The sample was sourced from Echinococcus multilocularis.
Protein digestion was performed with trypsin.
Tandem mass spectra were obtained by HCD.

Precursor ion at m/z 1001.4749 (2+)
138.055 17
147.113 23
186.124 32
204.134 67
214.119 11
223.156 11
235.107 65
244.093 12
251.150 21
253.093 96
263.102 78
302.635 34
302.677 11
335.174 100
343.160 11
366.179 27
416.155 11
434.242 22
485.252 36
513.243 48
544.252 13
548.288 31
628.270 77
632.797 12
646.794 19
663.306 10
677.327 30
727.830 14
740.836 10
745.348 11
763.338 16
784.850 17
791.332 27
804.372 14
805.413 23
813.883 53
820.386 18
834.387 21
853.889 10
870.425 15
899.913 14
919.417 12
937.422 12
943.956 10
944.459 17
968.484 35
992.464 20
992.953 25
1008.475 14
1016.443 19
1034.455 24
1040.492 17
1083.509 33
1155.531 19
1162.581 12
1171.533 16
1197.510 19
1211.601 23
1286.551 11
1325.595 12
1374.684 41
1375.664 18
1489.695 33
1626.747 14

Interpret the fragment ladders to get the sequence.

The uncharged mass of the precursor at m/z 1001.4749 (2+) is 2000.935 Da.

y ladder as read from the C-terminus, with water plus a proton (19.018) as the base:
y1 147.113: +128.095 = K
y2 204.134: +57.021 = G
y3 335.174: +131.040 = M
y4 434.242: +99.068 = V
y5 548.288: +114.046 = N
y6 677.327: +129.039 = E
y7 805.413: +128.086 = K
y8 968.484: +163.071 = Y
y9 1083.509: +115.025 = D
y10 1211.601: +128.092 = K
y11 1374.684: +163.083 = Y
y12 1489.695: +115.011 = D
y13 1626.747: +137.052 = H
MH+ exceeds the last y ion by 375.20, corresponding to an unread stretch

b ions, from the N-terminus, starting at a proton (1.007):
b2 263.102: +262.095 = possibly D + F, or M + M (order not shown)
b4 513.243: +250.141 = possibly H + L/I (order not shown)
b5 628.270: +115.027 = D
b6 791.332: +163.062 = Y
b7 919.417: +128.085 = K
b8 1034.455: +115.038 = D
b9 1197.510: +163.055 = Y
b10 1325.595: +128.085 = K

Joining the ladders at b 263.102 and y 1626.747: 113.10 = L/I

These steps get as far as [262.095]LHDYKDYKENVMGK, leaving the gaps open. Any L could be I.

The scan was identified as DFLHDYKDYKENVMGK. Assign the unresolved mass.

Gap 262.095 -> DF (262.095)
Calculated mass 2000.930 Da; observed 2000.935 Da.

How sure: near certain, 99%
Peak labels: 147.113 y1 | 186.124 y2-H2O | 204.134 y2 | 214.119 internal-NV | 223.156 internal-LH-CO | 235.107 a2 | 244.093 internal-EN | 251.150 internal-LH | 253.093 internal-HD | 263.102 b2 | 335.174 y3 | 343.160 internal-ENV | 366.179 internal-LHD | 416.155 internal-HDY | 434.242 y4 | 485.252 a4 | 513.243 b4 | 544.252 internal-HDYK | 548.288 y5 | 628.270 b5 | 663.306 b10++ | 677.327 y6 | 727.830 b11++ | 745.348 y12++ | 763.338 a6 | 784.850 b12++ | 791.332 b6 | 805.413 y7 | 813.883 y13++ | 834.387 b13++ | 870.425 y14++ | 899.913 b14++ | 919.417 b7 | 943.956 y15++ | 944.459 y15++ M+1 | 968.484 y8 | 992.464 p-H2O++ | 992.953 p-NH3++ | 1016.443 b8-H2O | 1034.455 b8 | 1083.509 y9 | 1197.510 b9 | 1211.601 y10 | 1325.595 b10 | 1374.684 y11 | 1489.695 y12 | 1626.747 y13